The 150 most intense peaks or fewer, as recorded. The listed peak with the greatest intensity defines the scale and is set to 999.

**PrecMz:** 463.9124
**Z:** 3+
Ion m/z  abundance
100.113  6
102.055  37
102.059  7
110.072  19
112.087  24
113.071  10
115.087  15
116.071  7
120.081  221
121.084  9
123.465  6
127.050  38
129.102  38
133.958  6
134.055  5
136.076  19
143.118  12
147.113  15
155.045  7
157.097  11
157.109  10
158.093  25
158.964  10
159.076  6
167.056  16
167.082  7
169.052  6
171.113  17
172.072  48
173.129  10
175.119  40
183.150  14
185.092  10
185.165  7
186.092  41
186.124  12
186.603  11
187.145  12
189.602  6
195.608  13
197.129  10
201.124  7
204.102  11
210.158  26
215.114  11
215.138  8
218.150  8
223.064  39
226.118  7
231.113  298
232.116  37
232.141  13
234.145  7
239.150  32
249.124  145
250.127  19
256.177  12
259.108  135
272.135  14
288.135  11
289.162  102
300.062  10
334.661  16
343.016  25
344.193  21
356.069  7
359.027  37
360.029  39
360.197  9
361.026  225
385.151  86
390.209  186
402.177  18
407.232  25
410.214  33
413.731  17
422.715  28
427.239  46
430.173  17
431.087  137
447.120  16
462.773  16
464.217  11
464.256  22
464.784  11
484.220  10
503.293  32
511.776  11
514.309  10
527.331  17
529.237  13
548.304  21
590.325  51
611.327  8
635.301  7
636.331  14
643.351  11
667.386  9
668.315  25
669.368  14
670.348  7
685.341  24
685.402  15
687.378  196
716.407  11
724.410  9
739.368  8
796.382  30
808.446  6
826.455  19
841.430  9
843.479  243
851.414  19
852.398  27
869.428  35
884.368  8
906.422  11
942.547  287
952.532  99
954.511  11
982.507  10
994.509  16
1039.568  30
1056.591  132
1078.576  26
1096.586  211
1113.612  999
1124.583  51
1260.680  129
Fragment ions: y11 (1113.612), y9 (942.547), y8 (843.479), imm. F (120.081), y11-NH3 (1096.586), y7 (687.378), y4 (390.209), a2 (249.124), b2-H2O (259.108), y10 (1056.591), y12 (1260.680), y3 (289.162), y6 (590.325), internal GN (172.072), internal GNVR (427.239), y1 (175.119), a1 (102.055), b8-H2O (869.428), y5 (503.293), y10-NH3 (1039.568), y1-NH3 (158.093), b6-H2O (685.341), imm. R-NH3 (112.087), y11-H2O^2+ (548.304), y7^2+ (344.193), a2 M+1 (250.127), y8-NH3 (826.455), y8-NH3^2+ (413.731), b4-H2O (430.173), y3-NH3 (272.135), y7-H2O (669.368), y2 (232.141), b5-H2O (529.237), y4^2+ (195.608), internal VR (256.177), internal LT-CO (187.145), internal PS-CO (157.097), y2-NH3 (215.114), y4-H2O^2+ (186.603), internal LT-H2O (197.129), internal PS (185.092), internal SL-CO (173.129), b9-H2O (982.507), y1-H2O (157.109), imm. F M+1 (121.084), internal LT (215.138), y7-NH3 (670.348), internal SL (201.124), internal PS-H2O (167.082), internal TG (159.076)
First choice: EFGNVRPSLTGGR, secure, 99%
Formula: C59H96N20O19
Monoisotopic mass: 1388.7161 Da
Precursor error: -0.5 ppm
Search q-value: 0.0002
Taxon: Candidatus Nitrosocaldus

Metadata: Derived from Candidatus Nitrosocaldus cavascurensis. Sample conditions: material: cell membrane fraction; medium: freshwater medium with 1 mM ammonium chloride and 1 mM pyruvate; setting: bioreactor batch culture at 68 °C, pH 7.0; extract: n-dodecyl-beta-D-maltoside solubilized membrane proteins, blue-native PAGE gel bands. The proteins had been digested by trypsin. Acquisition instrument: Q Exactive HF. Where isotope peaks gave a fragment's charge, it was converted to its singly charged m/z.